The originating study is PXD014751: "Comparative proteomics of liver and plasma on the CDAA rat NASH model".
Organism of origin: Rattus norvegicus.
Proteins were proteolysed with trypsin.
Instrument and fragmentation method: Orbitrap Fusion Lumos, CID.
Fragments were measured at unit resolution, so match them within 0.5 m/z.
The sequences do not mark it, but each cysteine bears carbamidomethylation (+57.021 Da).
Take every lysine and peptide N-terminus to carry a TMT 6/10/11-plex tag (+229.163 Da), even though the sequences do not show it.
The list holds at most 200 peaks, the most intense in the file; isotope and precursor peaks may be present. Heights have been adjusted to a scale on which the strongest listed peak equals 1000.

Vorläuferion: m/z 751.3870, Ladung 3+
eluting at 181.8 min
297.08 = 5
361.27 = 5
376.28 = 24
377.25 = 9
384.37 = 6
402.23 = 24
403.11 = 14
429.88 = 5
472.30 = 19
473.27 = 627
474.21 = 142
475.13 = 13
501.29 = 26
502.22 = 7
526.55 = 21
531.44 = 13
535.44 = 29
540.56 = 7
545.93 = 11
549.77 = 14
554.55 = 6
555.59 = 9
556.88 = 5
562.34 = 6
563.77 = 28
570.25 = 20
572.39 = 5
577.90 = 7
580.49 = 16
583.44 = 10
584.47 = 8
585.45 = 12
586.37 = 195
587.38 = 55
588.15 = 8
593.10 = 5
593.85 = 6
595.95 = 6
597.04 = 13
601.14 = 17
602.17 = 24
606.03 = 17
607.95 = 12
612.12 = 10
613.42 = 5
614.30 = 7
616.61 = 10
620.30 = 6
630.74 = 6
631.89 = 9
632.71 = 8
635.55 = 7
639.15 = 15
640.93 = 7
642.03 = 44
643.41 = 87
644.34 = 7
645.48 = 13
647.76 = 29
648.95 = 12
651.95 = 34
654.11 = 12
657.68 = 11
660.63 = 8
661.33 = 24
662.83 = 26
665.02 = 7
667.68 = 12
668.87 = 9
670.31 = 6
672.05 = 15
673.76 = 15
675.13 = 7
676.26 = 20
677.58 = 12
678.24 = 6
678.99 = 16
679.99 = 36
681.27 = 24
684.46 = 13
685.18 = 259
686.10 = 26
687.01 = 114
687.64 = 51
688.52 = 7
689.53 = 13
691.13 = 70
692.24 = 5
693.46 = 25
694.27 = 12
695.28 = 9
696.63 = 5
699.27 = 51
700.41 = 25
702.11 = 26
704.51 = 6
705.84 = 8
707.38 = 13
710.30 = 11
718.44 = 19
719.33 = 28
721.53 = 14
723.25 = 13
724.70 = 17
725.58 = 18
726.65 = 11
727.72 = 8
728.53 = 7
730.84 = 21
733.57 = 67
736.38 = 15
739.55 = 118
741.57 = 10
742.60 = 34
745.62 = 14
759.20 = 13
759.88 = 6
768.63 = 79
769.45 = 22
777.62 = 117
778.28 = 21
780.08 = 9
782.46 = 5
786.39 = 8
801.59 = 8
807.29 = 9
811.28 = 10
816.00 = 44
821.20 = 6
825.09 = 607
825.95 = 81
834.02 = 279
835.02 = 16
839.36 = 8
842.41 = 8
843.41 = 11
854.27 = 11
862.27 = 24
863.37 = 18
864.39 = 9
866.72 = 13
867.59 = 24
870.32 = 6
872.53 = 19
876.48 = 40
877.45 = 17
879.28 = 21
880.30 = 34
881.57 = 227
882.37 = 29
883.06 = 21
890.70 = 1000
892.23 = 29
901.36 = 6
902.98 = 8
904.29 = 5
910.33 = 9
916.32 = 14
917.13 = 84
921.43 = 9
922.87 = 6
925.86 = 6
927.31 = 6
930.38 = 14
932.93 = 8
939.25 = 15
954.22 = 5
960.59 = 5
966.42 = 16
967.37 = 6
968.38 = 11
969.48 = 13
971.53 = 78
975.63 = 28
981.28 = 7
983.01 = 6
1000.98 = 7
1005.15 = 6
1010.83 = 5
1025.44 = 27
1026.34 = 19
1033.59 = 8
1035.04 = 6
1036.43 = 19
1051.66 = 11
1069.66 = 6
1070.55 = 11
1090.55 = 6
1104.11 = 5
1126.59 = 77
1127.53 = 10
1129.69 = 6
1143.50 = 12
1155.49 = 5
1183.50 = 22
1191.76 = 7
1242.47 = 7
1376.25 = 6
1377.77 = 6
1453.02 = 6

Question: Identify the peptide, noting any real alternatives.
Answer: GFEMSEDTGPDGTLLPK
ID confidence: near certain

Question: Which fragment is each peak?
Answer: 376.28: y1, 473.27: y2, 474.21: y2 isotope, 586.37: y3, 587.38: y3 isotope, 662.83: y11-H2O^2, 777.62: b13^2, 825.09: b14-H2O^2, 834.02: b14^2, 881.57: b15-H2O^2, 890.70: b15^2, 1025.44: b7, 1026.34: b7 isotope, 1183.50: b9

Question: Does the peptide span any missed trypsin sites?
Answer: None were missed.